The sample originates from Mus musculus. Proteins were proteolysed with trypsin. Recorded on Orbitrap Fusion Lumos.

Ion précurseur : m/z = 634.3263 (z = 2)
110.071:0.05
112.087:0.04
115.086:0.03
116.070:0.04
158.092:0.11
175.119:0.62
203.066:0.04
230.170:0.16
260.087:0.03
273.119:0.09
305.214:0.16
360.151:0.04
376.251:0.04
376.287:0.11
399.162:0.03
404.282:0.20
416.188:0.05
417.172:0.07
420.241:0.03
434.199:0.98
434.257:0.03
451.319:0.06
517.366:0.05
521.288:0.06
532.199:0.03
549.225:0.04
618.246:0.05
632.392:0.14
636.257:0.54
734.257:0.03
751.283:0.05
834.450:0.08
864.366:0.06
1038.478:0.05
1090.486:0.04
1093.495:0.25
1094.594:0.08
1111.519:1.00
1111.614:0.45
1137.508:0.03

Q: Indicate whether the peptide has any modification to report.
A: Yes - a TMTpro tag on the N-terminus.

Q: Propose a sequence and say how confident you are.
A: (tmtpro)-VLDSDGSDR [0.99]

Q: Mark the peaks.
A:
  175.119 y1
  434.199 y4
  549.225 y5
  636.257 y6
  751.283 y7
  864.366 y8
  404.282 b1
  517.366 b2
  632.392 b3
  834.450 b5
  158.092 y1-17
  273.119 y2-17
  360.151 y3-17
  416.188 y4-18
  417.172 y4-17
  532.199 y5-17
  618.246 y6-18
  734.257 y7-17
  376.287 a1
  203.066 DS internal
  260.087 SDG internal
  112.087 imm. R-17
  305.214 whole tag

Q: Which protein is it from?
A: BAR/IMD domain-containing adapter protein 2 (Baiap2, Q8BKX1), residues 435 to 443.

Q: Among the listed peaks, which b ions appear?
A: b1, b2, b3 and b5.

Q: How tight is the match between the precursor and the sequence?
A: Compared with the calculated m/z (634.3261), the error amounts to +0.3 ppm.